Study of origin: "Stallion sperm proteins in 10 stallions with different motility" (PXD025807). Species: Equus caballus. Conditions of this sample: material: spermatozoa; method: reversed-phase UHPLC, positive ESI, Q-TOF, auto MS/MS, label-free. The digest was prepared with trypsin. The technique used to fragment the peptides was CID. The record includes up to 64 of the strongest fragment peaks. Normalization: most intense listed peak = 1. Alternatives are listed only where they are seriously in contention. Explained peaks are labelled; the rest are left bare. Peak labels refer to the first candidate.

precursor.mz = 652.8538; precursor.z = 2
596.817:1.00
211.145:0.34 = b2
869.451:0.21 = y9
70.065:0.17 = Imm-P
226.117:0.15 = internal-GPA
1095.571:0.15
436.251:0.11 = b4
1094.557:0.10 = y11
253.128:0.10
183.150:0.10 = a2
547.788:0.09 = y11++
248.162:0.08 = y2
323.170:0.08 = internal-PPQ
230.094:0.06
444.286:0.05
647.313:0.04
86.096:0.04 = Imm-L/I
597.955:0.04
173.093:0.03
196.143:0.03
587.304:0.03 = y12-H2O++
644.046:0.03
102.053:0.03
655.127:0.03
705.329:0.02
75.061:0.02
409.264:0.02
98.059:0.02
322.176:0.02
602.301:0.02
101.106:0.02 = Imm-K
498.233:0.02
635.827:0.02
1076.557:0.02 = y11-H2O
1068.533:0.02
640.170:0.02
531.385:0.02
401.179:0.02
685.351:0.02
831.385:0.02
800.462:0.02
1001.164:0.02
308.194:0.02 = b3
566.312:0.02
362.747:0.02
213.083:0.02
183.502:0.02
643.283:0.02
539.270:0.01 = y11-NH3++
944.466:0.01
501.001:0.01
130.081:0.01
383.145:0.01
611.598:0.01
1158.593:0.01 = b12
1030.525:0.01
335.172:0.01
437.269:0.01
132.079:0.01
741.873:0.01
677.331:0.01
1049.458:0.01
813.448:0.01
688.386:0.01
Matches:
- IPPQPGPAAPMTK | 90%
Mods: none; Monoisotopic mass: 1303.6958 Da; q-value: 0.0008; Order not fixed by the main ion series: I1-P2, P5-M11